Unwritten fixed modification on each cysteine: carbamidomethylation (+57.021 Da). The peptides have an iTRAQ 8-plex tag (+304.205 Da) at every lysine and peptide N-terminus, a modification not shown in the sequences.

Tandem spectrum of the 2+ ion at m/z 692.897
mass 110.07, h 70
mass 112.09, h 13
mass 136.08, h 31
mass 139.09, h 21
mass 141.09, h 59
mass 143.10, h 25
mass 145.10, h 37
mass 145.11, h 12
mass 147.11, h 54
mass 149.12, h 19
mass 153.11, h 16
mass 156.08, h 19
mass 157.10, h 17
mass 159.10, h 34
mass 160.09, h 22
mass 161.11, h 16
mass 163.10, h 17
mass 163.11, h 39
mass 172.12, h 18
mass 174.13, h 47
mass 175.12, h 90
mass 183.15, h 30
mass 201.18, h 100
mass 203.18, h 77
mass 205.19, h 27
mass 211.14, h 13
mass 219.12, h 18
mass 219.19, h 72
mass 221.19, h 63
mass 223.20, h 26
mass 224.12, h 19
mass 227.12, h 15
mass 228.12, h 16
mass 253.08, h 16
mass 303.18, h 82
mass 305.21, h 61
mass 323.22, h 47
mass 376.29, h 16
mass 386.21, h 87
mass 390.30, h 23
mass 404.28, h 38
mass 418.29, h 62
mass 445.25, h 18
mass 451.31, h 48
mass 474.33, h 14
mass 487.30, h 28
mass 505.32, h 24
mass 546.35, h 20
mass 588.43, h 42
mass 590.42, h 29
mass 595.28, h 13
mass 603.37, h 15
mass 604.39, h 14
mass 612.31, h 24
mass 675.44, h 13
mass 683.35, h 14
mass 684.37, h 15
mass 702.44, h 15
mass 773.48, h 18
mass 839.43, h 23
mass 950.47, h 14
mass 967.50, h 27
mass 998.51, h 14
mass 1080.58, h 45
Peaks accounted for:
- y_1+, 175.12
- y_3+, 303.18
- b_1+, 418.29
- y_10+, 967.50
- y_6+, 612.31
- a_1+, 390.30
- y_9+, 839.43
- b_2+, 546.35
- b_5+, 773.48
- b_4+, 702.44
- b_3+, 603.37
- p-NH3++, 684.37
- y_10-NH3+, 950.47
- y_7+, 683.35
- imm(R-NH3), 112.09
- y_6-NH3+, 595.28
Putative IDs:
1. LQGVAPPDGAR, 99%
Molecular formula: C53[13C]7H101N18[15N]O18; Calculated mass: 1383.7777 Da; Bond coverage: 7 of 10; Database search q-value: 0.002; Source protein: Angiotensin-converting enzyme (C7M84_002895, A0A3R7PPB7); Species: Penaeus vannamei; Observed mass: 1383.779 Da; Specificity: one end was not made by the enzyme; Order not fixed by the main ion series: P6-D8, G9-A10

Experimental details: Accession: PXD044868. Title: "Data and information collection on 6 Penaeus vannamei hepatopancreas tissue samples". Source organism: Penaeus vannamei. Recorded for this sample: material: hepatopancreas; treatment: white spot syndrome virus infection; time: 12 h post infection. Proteolysis was carried out with trypsin. Acquired on Q Exactive HF.